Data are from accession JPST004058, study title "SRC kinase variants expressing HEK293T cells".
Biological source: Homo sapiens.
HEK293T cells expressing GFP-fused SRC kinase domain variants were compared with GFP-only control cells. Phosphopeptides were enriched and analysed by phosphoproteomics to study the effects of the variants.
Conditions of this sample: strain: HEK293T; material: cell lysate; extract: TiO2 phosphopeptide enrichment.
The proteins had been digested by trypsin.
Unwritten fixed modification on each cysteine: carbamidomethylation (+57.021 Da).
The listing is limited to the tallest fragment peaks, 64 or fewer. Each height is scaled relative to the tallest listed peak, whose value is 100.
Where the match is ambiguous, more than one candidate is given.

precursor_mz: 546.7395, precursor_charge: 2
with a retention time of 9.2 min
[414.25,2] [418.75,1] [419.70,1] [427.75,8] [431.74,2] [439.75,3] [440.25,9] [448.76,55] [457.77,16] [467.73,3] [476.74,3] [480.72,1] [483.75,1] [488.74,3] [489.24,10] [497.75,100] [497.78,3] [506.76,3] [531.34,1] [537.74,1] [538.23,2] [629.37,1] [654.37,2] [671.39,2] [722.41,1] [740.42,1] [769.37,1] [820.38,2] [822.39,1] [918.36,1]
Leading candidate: S[Phospho]RS[Phospho]ASLRR
Chance of being right: 0.80
Competing matches: S[Phospho]RSAS[Phospho]LRR [0.15]
Same sequence; the site is what is uncertain.
Protein: Serine/arginine-rich splicing factor 7 (SRSF7, Q16629)
Organism: Homo sapiens
Observed mass: 1091.464 Da
Peak identities, assuming the first: 414.25 (y7-H3PO4^2+), 497.75 (p-H3PO4^2+), 531.34 (y4), 537.74 (p-H2O^2+), 538.23 (p-NH3^2+), 671.39 (y6-H3PO4), 769.37 (y6), 820.38 (b7-H3PO4), 918.36 (b7)